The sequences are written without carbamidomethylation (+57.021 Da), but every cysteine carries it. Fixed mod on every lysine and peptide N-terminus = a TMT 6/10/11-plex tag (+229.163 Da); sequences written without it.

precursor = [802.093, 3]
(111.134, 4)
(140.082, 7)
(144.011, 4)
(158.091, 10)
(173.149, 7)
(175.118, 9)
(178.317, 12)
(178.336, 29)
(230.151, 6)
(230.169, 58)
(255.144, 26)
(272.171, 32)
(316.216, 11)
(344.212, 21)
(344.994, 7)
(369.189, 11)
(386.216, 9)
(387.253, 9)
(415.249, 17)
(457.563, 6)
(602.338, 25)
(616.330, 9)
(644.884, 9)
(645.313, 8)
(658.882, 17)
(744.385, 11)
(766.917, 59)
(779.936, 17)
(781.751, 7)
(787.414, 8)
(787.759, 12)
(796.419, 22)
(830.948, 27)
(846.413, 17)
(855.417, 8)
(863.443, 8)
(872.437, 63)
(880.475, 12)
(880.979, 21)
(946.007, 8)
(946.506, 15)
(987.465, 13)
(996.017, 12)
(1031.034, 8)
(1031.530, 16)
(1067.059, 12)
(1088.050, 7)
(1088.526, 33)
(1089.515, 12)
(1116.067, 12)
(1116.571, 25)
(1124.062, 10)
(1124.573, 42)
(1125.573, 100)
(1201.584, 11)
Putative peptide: NASNTEKLTDQVMQNPR
How sure: 0.99
Modifications: only the fixed ones
Elemental formula: C94[13C]8H172N28[15N]2O34S
Source protein: Nucleosome assembly protein 1-like 4 (NAP1L4, Q99733)
Location: 20-36
Protein's organism: Homo sapiens
Measured neutral mass: 2403.257 Da
Residues whose order the peaks leave open: S3-N4, T5-E6
Labelled peaks:
y(1)-NH3: 158.09
y(1): 175.12
tag ion: 230.17
y(2)-NH3: 255.14
y(2): 272.17
a(1): 316.22
b(1): 344.21
y(3)-NH3: 369.19
y(3): 386.22
a(2): 387.25
b(2): 415.25
b(7)++: 602.34
b(4): 616.33
y(5): 645.31
b(8)++: 658.88
y(6): 744.39
b(10)++: 766.92
y(11)++: 779.94
precursor-NH3+++: 796.42
b(11)++: 830.95
b(6): 846.41
y(7)-NH3: 855.42
y(7): 872.44
b(12)++: 880.48
b(12)++ iso1: 880.98
b(13)++: 946.01
b(13)++ iso1: 946.51
y(8): 987.47
y(16)++: 1031.03
y(16)++ iso1: 1031.53
b(15)++: 1067.06
y(9): 1088.53
y(10): 1201.58

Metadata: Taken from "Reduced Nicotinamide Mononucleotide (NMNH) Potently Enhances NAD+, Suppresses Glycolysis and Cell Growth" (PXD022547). Source species: Homo sapiens. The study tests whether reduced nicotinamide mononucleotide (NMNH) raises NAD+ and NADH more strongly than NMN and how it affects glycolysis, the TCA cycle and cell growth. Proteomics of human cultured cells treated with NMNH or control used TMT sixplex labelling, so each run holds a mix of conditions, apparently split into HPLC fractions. Sample conditions: material: cultured cells. Proteins were proteolysed with trypsin. MS instrument: Orbitrap Fusion Lumos | fragmentation: HCD.